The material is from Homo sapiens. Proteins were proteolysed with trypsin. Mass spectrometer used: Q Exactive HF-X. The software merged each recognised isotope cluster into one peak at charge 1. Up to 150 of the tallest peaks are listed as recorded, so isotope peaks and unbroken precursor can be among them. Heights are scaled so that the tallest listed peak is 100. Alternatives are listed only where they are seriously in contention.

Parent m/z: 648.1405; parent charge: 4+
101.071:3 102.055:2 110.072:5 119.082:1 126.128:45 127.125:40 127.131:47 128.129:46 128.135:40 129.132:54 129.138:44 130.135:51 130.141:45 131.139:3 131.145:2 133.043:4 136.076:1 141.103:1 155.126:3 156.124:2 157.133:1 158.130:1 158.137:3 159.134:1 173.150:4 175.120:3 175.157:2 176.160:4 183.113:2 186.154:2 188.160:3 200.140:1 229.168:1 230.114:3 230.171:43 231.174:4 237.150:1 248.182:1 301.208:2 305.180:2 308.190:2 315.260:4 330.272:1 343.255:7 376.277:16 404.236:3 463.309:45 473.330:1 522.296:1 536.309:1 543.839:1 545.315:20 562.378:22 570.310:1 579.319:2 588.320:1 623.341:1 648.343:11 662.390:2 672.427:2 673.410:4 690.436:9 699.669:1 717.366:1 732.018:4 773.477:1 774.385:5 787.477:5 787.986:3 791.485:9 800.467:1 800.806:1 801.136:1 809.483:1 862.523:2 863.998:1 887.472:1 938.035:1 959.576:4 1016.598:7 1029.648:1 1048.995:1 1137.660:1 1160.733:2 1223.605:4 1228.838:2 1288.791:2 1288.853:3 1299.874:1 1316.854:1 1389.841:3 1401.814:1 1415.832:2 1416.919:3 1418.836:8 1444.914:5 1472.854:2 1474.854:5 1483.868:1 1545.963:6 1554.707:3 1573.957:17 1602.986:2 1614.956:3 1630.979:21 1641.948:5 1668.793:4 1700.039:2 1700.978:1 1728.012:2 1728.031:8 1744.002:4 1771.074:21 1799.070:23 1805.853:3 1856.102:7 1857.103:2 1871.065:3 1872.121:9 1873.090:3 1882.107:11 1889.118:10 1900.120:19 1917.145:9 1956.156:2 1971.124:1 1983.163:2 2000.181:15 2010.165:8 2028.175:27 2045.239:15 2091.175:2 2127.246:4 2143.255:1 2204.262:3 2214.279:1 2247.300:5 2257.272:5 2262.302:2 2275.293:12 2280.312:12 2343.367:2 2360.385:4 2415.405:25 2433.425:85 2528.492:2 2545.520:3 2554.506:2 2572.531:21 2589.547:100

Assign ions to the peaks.
y1 = 376.277, y2 = 463.309, y3 = 562.378, y4 = 690.436, y5 = 791.485, y6 = 862.523, y7 = 959.576, y8 = 1016.598, y13 = 2045.239, y15 = 2247.300, b1 = 343.255, b3 = 545.315, b6 = 1316.854, b7 = 1444.914, b8 = 1573.957, b8^2+ = 787.477, b9 = 1630.979, b10 = 1728.031, b11 = 1799.070, b12 = 1900.120, b13 = 2028.175, b14 = 2127.246, b15 = 2214.279, y4-H2O = 672.427, y4-NH3 = 673.410, y5-H2O = 773.477, y14-NH3 = 2143.255, b12-H2O = 1882.107, b13-H2O = 2010.165, a1 = 315.260, a6 = 1288.853, a7 = 1416.919, a8 = 1545.963, a9 = 1602.986, a10 = 1700.039, a11 = 1771.074, a12 = 1872.121, a13 = 2000.181, precursor = 2589.547, imm. Q = 101.071, imm. E = 102.055, intact tag = 230.171, tag reporter = 126.128, tag reporter = 127.125, tag reporter = 127.131, tag reporter = 128.129, tag reporter = 128.135, tag reporter = 129.132, tag reporter = 129.138, tag reporter = 130.135, tag reporter = 130.141, tag reporter = 131.139, tag reporter = 131.145, intact tag isotope = 231.174, b8^2+ isotope = 787.986

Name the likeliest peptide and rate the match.
(tmt)-ISDGK(tmt)K(tmt)QEGPATQVSK(tmt)
Est. probability: 99%
Also possible: -

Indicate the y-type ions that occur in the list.
y1, y2, y3, y4, y5, y6, y7, y8, y13 and y15.

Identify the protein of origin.
Treacle protein (TCOF1, Q13428), residues 1049 to 1064.